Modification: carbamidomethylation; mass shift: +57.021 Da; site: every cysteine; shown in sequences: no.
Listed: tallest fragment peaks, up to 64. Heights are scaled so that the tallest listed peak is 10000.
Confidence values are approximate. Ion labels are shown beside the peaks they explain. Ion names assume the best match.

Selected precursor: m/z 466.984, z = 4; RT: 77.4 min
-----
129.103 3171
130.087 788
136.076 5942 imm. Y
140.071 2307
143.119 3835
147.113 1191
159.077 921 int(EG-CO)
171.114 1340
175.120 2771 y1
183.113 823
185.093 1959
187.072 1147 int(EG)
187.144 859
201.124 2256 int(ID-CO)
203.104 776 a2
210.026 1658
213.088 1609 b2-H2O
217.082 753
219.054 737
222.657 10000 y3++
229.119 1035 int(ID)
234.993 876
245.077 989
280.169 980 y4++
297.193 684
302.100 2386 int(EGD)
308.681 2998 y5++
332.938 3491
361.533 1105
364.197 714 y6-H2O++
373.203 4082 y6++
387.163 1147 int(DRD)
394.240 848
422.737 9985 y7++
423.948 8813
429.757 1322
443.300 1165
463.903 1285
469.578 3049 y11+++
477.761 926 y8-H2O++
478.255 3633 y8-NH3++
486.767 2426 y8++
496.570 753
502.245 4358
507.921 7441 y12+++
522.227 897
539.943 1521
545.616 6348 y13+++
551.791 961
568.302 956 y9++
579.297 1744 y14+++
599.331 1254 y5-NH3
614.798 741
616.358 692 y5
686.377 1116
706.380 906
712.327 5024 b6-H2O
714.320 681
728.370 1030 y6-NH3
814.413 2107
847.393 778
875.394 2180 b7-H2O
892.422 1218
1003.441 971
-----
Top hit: ETIDRDYQVEGDLRR (0.99)
Mods: none; Formula: C77H125N25O29; Bond coverage: 12 of 14; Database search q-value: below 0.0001; Stretches of unproven order: R5-D6, L13-R14

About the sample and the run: The digestion used trypsin. The data come from Q Exactive.